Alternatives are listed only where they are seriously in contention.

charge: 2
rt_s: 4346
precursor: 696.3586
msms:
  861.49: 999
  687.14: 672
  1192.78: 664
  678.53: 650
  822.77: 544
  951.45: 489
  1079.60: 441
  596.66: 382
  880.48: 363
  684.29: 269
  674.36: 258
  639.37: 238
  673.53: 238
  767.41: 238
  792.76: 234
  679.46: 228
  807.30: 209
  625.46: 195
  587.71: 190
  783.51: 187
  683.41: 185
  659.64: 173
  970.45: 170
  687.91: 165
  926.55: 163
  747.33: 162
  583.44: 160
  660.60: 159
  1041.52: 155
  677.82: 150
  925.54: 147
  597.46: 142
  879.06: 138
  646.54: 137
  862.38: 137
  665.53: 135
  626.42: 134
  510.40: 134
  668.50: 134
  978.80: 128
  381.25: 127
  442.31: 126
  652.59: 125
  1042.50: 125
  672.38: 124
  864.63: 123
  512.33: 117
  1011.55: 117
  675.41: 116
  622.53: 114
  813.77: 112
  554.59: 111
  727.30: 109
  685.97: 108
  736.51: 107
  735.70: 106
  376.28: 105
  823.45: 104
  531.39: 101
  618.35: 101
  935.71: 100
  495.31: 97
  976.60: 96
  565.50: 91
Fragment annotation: 381.25 [y3 +FSK], 510.40 [y4 +E], 639.37 [y5 +E], 767.41 [y6 +Q], 880.48 [y7 +L], 951.45 [y8 +A], 1079.60 [y9 +Q], 1192.78 [y10 +I], 512.33 [b5], 625.46 [b6 +L], 1011.55 [b9 +QEE], 495.31 [b5-NH3], 687.14 [precursor-H2O++]
Plausible peptides: {"AQIQALQEEFSK": 0.90}
Chemical formula: C61H98N16O21; Share of listed intensity explained: 29%; Backbone bonds with an ion: 8 of 11; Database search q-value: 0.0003; From protein: DNA polymerase III subunit delta' (holB, P37540); Protein's organism: Bacillus subtilis; Order not shown by the fragments: A1-Q2, F10-K12

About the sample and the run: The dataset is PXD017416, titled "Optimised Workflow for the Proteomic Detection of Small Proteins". Sample: Bacillus subtilis subsp. subtilis str. 168. Sample conditions: strain: 168 trp+; material: cells; extract: trypsin digest; method: LTQ Orbitrap Elite, CID. Digestion: trypsin. Fragmentation was done with CID. The fragment scans are low resolution (about ±0.5 m/z).